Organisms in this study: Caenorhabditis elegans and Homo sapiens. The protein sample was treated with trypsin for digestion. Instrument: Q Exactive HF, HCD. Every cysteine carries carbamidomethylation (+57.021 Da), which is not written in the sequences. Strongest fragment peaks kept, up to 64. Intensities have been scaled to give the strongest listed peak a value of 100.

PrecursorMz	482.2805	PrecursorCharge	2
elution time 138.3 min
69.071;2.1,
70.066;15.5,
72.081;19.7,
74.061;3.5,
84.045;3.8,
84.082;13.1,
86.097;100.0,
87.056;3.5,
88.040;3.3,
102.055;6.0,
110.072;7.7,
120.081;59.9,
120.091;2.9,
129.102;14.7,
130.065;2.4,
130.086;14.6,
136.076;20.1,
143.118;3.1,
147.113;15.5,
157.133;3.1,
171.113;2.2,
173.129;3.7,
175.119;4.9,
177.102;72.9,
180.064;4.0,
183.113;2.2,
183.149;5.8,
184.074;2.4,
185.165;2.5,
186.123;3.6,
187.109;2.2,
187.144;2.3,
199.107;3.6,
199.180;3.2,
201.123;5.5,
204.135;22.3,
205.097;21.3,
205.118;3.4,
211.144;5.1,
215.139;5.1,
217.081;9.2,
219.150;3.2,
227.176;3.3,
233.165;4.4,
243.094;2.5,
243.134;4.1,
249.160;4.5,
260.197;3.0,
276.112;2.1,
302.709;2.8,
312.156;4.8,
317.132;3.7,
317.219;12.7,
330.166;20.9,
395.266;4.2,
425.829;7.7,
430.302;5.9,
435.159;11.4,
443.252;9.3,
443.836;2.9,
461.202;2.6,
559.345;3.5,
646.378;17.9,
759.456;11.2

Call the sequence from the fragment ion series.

The precursor at m/z 482.2805 with charge 2+ has a neutral mass of 962.546 Da.

Take water plus a proton (19.018) as the start and read the y series from the C-terminus:
y1 147.113: +128.095 = K
y2 204.135: +57.022 = G
y3 317.219: +113.084 = L/I
y4 430.302: +113.083 = L/I
y5 559.345: +129.043 = E
y6 646.378: +87.033 = S
y7 759.456: +113.078 = L/I
Gap between the last y ion and the whole peptide (MH+): 204.10 = a gap consistent with F + G

These steps get as far as <gap 204.10>LSELLGK, leaving the gaps open. Mass does not tell L from I, so L stands for either.

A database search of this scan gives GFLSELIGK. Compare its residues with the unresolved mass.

Gap 204.10 -> GF (204.090)
Total: 962.544 Da calculated, 962.546 Da from the precursor.

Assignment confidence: 99%
Assigned peaks: {"84.045": "immonium E-H2O", "84.082": "immonium K-NH3", "86.097": "immonium L/I", "102.055": "immonium E", "120.081": "immonium F", "129.102": "y1-H2O+", "130.086": "y1-NH3+", "143.118": "int IG-CO", "147.113": "y1+", "171.113": "int IG", "173.129": "int LS-CO", "177.102": "a2+", "183.113": "int LS-H2O", "186.123": "y2-H2O+", "187.109": "y2-NH3+", "199.180": "int LI-CO", "201.123": "int LS", "204.135": "y2+", "205.097": "b2+", "215.139": "int EL-CO", "217.081": "int SE", "227.176": "int LI", "243.134": "int EL", "312.156": "int LSE-H2O", "317.219": "y3+", "330.166": "int LSE", "430.302": "y4+", "443.252": "int LSEL", "559.345": "y5+", "646.378": "y6+", "759.456": "y7+"}